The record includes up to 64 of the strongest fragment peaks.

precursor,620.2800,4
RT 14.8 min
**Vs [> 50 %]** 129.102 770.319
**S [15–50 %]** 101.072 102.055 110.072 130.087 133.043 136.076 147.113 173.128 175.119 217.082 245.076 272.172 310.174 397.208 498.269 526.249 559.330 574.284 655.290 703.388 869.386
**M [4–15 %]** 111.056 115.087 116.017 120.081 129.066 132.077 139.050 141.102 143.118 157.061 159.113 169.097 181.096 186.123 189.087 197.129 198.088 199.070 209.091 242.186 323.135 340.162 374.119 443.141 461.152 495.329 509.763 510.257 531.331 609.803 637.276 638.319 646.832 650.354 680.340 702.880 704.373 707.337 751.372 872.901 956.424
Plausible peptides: {"KLM[Oxidation]GIKSEDEAGC[Carbamidomethyl]SSVDEESYK": "99%"}
Modified residues: oxidation on M3 and carbamidomethylation on C13
Monoisotopic mass: 2477.0938 Da
Precursor mass error: -1.2 ppm
Share of listed intensity explained: 53%
Backbone bonds with an ion: 14 of 21
Protein match: Arginine/serine-rich coiled-coil protein 2 (RSRC2, Q7L4I2)
Location: 370-391
Taxon: Homo sapiens
Neutral mass: 2477.091 Da
Stretches of unproven order: K1-L2, M3-I5, K6-D9, C13-S14
Interpreted peaks:
m/z 147.11: y1
m/z 310.17: y2
m/z 397.21: y3
m/z 526.25: y4
m/z 655.29: y5
m/z 770.32: y6
m/z 869.39: y7
m/z 956.42: y8
m/z 242.19: b2
m/z 559.33: b5
m/z 509.76: b9++
m/z 574.28: b10++
m/z 609.80: b11++
m/z 638.32: b12++
m/z 129.10: y1-H2O
m/z 130.09: y1-NH3
m/z 637.28: y5-H2O
m/z 495.33: b5-CH4SO
m/z 531.33: a5
m/z 374.12: EDE internal
m/z 461.15: SEDE internal
m/z 102.06: E immonium
m/z 133.04: C(cam) immonium
m/z 136.08: Y immonium

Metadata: This one is from Homo sapiens. Primary PBMCs stimulated and dexamethasone-treated; nuclear proteins extracted and fractionated into four fractions; shotgun LC-MS/MS on a Q Exactive. Sample conditions: material: peripheral blood mononuclear cells; treatment: inflammatory stimulation plus dexamethasone; extract: nuclear proteins; method: Q Exactive LC-MS/MS. enzyme=trypsin. The peptide ions were fragmented by HCD.